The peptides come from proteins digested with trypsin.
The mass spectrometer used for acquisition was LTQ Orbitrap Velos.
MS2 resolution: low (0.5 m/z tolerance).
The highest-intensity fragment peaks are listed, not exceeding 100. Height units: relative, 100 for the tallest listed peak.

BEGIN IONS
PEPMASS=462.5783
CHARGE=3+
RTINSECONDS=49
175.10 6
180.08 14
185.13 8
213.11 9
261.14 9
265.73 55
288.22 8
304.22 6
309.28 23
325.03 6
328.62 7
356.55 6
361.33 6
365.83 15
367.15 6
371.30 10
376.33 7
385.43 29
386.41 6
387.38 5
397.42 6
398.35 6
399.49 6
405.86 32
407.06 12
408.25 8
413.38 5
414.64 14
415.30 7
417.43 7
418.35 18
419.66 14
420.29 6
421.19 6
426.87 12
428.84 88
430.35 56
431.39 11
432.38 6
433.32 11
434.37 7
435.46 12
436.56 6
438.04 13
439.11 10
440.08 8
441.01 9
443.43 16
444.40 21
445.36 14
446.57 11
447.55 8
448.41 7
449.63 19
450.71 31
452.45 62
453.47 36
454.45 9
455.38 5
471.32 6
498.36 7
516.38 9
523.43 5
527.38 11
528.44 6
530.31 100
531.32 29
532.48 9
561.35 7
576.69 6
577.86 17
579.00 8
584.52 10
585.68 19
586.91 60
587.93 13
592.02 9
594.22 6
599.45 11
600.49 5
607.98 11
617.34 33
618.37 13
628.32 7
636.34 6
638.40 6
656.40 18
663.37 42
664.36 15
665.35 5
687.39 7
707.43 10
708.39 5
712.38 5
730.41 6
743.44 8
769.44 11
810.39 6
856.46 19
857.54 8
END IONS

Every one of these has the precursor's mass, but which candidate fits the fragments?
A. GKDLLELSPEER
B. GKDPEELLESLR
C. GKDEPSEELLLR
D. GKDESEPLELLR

The peptide is GKDLLELSPEER (A). Matches among the b and y ions: 20 for A, 15 for B, 9 for C and 11 for D.

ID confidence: high, 99%
Peaks accounted for:
175.10 y1
304.22 y2
433.32 y3
530.31 y4
265.73 y4++
617.34 y5
730.41 y6
365.83 y6++
430.35 y7++
527.38 b5
656.40 b6
769.44 b7
385.43 b7++
856.46 b8
428.84 b8++
531.32 y4 isotope
618.37 y5 isotope
857.54 b8 isotope